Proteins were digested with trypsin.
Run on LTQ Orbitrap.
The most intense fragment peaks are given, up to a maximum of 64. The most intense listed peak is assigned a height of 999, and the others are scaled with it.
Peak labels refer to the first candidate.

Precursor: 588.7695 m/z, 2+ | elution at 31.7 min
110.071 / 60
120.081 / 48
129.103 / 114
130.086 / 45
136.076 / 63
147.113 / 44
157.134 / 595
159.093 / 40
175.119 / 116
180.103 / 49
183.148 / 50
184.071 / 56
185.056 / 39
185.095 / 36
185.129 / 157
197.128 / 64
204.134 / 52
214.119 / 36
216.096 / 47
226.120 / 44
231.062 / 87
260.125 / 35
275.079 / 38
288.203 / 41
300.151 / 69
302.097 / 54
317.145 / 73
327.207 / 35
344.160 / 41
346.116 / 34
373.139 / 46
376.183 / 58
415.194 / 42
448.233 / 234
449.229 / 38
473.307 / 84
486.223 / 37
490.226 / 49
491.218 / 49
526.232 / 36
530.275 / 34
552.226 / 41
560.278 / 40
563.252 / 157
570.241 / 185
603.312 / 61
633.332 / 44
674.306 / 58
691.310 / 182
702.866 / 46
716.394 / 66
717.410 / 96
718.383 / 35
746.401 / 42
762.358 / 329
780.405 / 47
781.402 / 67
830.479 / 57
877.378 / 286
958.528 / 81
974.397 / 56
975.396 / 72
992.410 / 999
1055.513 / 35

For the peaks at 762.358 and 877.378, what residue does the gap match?
Here the gap is 115.020, a match for aspartate (D) with its residue mass of 115.027.

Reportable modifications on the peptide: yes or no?
Nope.

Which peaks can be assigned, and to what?
992.410 y8 | 157.134 a2 | 762.358 y6 | 877.378 y7 | 448.233 y3 | 691.310 y5 | 185.129 b2 | 563.252 y4 | 175.119 y1 | 231.062 DD internal | 975.396 y8-NH3 | 300.151 b3 | 974.397 y8-H2O | 302.097 DDA internal | 159.093 imm W | 486.223 b5

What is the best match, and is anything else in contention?
AIDDAQDSWR - confident

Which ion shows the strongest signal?
The peak at m/z 992.410 is assigned to y8, which represents the last 8 residues (DDAQDSWR), charge 1+.

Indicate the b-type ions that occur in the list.
b2, b3 and b5.

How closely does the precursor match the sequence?
The theoretical value, m/z 588.7676, yields a relative error of +3.2 ppm.